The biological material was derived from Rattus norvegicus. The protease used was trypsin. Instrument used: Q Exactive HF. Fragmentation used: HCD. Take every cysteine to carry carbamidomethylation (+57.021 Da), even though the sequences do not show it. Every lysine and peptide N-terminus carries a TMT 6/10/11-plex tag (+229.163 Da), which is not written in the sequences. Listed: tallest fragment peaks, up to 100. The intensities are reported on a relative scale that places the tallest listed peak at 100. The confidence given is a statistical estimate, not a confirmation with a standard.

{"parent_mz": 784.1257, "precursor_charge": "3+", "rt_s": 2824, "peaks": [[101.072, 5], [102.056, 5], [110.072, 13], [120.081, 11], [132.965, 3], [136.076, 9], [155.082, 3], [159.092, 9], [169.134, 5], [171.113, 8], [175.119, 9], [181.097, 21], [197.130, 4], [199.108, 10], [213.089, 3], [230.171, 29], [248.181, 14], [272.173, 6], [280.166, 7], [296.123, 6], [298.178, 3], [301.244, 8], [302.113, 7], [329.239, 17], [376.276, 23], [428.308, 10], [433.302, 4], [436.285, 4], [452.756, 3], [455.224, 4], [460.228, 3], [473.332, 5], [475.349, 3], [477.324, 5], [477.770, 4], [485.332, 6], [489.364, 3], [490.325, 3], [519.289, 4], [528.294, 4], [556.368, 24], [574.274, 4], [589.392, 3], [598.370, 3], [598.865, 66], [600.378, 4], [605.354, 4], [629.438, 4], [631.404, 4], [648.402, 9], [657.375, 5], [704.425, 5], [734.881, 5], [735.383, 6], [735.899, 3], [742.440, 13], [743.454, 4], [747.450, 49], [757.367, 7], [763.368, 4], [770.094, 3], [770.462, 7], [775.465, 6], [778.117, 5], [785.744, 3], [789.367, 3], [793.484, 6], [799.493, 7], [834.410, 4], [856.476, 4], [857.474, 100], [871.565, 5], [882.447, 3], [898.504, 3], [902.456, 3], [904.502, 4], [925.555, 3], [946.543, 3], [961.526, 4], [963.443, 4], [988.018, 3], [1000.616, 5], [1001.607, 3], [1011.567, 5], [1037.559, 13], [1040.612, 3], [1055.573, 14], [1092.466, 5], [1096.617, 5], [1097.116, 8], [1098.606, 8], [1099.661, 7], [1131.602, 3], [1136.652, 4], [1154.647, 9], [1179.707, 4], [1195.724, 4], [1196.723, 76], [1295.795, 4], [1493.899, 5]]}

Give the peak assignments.
175.119 is y1; 272.173 is y2; 629.438 is y3; 871.565 is y5; 436.285 is y5++; 1099.661 is y7; 1196.723 is y8; 598.865 is y8++; 1295.795 is y9; 648.402 is y9++; 1493.899 is y11; 747.450 is y11++; 1011.567 is y16++; 329.239 is b1; 428.308 is b2; 485.332 is b3; 556.368 is b4; 742.440 is b5; 857.474 is b6; 1055.573 is b8; 1154.647 is b9; 1179.707 is y8-NH3; 1037.559 is b8-H2O; 301.244 is a1; 778.117 is precursor-H2O+++; 169.134 is internal VP-CO; 171.113 is internal PT-CO; 181.097 is internal PT-H2O; 197.130 is internal VP; 199.108 is internal PT; 213.089 is internal DP; 280.166 is internal PTV-H2O; 298.178 is internal PTV; 302.113 is internal WD; 925.555 is internal PVEEIK; 102.056 is imm E; 159.092 is imm W; 230.171 is intact tag

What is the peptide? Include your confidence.
1. VVGAWDPTVPVEEIKPR | firm, 99%

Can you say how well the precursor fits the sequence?
The expected m/z is 784.1227, making the error +3.9 ppm.